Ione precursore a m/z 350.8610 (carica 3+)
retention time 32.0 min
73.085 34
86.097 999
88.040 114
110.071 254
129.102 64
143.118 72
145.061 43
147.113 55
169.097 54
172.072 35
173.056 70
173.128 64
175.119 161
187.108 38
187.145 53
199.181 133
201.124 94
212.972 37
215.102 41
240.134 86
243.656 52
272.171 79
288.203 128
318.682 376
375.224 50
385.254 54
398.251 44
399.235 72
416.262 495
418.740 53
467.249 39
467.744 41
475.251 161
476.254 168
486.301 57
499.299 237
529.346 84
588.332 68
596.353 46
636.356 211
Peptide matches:
  VDSIHNLPR [confident]
Calculated mass: 1049.5618 Da | Error: -0.6 ppm | Source protein: Thrombospondin-4 (THBS4, Q3SWW8) | Protein's organism: Bos taurus | Precursor neutral mass: 1049.561 Da
Peaks accounted for:
86.097: immonium L/I
88.040: immonium D
110.071: immonium H
173.128: int SI-CO
175.119: y1
187.108: a2
201.124: int SI
215.102: b2
272.171: y2
318.682: y5++
375.224: y6++
385.254: y3
418.740: y7++
467.249: y8-H2O++
467.744: y8-NH3++
476.254: y8++
499.299: y4
636.356: y5

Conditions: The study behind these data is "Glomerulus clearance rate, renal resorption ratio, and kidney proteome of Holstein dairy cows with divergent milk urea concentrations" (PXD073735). Derived from Bos taurus. The protein sample was treated with trypsin for digestion. MS instrument: Q Exactive HF.